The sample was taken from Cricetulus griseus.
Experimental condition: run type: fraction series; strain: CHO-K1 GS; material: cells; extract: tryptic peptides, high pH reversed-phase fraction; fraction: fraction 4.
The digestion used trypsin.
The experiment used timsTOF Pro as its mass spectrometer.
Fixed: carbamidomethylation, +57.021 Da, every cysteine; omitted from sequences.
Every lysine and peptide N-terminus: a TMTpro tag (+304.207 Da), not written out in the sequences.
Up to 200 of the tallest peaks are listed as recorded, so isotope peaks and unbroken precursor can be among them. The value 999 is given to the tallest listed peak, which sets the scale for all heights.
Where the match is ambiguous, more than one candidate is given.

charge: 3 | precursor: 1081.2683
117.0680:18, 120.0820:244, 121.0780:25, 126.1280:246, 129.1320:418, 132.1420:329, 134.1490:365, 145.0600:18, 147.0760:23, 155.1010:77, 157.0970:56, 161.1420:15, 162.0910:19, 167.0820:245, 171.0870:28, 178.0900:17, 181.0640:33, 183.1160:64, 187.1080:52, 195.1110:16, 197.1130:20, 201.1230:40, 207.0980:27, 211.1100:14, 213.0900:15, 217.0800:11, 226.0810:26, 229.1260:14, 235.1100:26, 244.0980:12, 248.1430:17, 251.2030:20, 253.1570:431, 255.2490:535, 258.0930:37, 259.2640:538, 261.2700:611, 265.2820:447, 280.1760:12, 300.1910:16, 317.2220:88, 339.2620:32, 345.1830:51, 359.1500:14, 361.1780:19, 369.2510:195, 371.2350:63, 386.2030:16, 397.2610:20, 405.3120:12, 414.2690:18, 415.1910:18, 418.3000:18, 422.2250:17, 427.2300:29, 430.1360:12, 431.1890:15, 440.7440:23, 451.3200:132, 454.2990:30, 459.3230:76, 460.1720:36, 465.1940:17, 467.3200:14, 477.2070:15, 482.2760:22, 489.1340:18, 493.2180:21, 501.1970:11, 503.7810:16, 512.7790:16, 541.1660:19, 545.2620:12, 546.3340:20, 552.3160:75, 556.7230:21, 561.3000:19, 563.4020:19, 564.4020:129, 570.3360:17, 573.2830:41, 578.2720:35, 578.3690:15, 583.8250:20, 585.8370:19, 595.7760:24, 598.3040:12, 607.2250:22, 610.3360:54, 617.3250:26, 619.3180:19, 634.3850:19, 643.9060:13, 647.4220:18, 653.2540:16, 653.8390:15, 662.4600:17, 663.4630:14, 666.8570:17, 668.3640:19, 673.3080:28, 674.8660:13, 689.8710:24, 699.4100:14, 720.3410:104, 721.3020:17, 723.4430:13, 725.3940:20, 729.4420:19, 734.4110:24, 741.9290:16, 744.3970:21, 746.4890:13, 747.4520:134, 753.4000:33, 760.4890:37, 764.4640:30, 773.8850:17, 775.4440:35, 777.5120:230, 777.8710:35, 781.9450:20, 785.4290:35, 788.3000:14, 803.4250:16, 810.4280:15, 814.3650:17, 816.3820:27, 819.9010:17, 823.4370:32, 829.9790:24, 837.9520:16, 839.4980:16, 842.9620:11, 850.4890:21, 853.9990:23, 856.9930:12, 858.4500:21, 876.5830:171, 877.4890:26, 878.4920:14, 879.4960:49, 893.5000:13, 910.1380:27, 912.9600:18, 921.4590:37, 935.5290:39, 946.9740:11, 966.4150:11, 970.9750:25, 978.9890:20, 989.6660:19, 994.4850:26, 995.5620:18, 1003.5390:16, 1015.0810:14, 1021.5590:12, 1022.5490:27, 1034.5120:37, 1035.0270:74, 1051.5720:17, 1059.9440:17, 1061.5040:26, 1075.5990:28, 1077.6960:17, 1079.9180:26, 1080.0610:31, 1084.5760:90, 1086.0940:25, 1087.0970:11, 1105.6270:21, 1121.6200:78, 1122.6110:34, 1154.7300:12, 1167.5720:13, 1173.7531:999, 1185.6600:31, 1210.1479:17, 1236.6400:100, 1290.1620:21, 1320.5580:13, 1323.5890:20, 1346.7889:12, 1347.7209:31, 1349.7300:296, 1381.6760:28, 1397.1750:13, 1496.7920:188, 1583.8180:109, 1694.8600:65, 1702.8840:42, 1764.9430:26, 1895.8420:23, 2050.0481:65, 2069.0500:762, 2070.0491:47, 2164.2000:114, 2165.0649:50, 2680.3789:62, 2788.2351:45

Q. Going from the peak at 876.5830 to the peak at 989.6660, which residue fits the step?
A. Between the peaks lies a gap of 113.0830, matching leucine or isoleucine (L/I), for which the residue mass is 113.0841.

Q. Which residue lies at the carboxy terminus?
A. Lysine, written K.

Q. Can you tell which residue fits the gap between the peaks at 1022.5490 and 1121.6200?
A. The observed gap, 99.0710, agrees with the residue mass of valine (V), 99.0684.

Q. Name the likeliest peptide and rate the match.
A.
1. LESLMGSVDLFSEENIPSLVNVLK (very high)

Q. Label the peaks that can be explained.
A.
451.3200	y1
564.4020	y2
777.5120	y4
876.5830	y5
989.6660	y6
1173.7531	y8
829.9790	y12 2+
418.3000	b1
747.4520	b4
935.5290	b6
1022.5490	b7
1121.6200	b8
1236.6400	b9
1349.7300	b10
1496.7920	b11
1583.8180	b12
2069.0500	b16
760.4890	y4-NH3
578.3690	y8-H2O 2+
729.4420	b4-H2O
1694.8600	b13-H2O
1075.5990	prec-NH3 3+
300.1910	int. SLV
120.0820	F immonium
126.1280	tag reporter
129.1320	tag reporter
132.1420	tag reporter
134.1490	tag reporter
2070.0491	b16 M+1

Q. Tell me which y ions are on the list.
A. y1, y2, y4, y5, y6, y8 and y12.

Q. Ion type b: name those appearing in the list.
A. b1, b4, b6, b7, b8, b9, b10, b11, b12 and b16.